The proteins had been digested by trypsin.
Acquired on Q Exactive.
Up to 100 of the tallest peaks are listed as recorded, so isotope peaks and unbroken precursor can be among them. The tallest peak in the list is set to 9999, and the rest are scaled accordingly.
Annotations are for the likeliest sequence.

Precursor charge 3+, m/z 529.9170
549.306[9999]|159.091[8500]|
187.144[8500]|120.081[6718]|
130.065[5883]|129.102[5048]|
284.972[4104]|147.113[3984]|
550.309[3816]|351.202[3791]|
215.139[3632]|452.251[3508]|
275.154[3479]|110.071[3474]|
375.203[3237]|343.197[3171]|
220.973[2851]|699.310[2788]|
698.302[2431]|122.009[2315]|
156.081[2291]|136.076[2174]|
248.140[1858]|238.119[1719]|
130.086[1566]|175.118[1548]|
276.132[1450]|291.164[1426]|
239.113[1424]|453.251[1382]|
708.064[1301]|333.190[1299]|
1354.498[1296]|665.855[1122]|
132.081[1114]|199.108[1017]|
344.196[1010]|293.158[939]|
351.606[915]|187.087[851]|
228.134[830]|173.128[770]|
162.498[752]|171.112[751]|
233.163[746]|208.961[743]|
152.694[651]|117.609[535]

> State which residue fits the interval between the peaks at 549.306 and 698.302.
The separation is 148.996, consistent with cysteine (C) with methylthio (MMTS) blocking at residue mass 148.997.

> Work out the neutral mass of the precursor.
1586.729 Da, i.e. (m/z − 1.00728) × 3.

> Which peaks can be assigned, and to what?
147.11 = y1, 351.20 = y3, 452.25 = y4, 549.31 = y5, 275.15 = y5 2+, 698.30 = y6, 215.14 = b2, 343.20 = b3, 129.10 = y1-H2O, 130.09 = y1-NH3, 333.19 = y3-H2O, 187.14 = a2, 171.11 = PT-CO internal, 199.11 = PT internal, 248.14 = QF-CO internal, 276.13 = QF internal, 375.20 = QFV internal, 120.08 = imm F, 159.09 = imm W, 453.25 = y4 M+1, 550.31 = y5 M+1

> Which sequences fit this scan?
TIQFVDWC[+45.9877]PTGFK
How sure: 99%
Lower-ranked matches: none close

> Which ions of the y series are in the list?
y1, y3, y4, y5 and y6.

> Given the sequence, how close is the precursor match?
Calculation gives m/z 529.9160, hence an error of +1.9 ppm.

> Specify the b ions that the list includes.
b2 and b3.